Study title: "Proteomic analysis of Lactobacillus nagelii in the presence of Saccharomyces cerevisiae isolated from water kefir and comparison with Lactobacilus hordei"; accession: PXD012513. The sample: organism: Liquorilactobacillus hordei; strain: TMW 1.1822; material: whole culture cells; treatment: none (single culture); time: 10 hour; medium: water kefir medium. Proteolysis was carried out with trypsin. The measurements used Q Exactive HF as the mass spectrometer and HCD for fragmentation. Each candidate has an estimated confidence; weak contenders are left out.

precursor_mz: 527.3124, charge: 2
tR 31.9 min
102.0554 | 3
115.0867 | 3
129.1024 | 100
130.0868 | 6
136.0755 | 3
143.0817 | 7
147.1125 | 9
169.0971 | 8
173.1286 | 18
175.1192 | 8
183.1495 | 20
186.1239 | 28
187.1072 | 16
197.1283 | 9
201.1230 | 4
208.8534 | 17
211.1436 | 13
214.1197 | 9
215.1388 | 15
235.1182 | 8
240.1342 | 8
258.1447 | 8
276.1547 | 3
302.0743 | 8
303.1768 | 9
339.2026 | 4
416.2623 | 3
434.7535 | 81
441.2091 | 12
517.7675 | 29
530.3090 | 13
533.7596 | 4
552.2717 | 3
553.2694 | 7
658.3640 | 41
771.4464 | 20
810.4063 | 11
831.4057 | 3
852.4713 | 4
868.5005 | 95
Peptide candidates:
* GKPLQNLGAR | 0.99
Mods: none
Elemental formula: C45H80N16O13
Monoisotopic mass: 1052.6091 Da
Share of listed intensity explained: 51%
Backbone bonds with an ion: 7 of 9
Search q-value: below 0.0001
Measured neutral mass: 1052.610 Da
Residues whose order the peaks leave open: G1-K2, G8-A9
Annotated peaks:
- y1, 175.1192
- y3, 303.1768
- y4, 416.2623
- y5, 530.3090
- y6, 658.3640
- y7, 771.4464
- y8, 868.5005
- y8++, 434.7535
- b2, 186.1239
- b2-NH3, 169.0971
- internal-PL-CO, 183.1495
- internal-PL, 211.1436
- internal-PLQ, 339.2026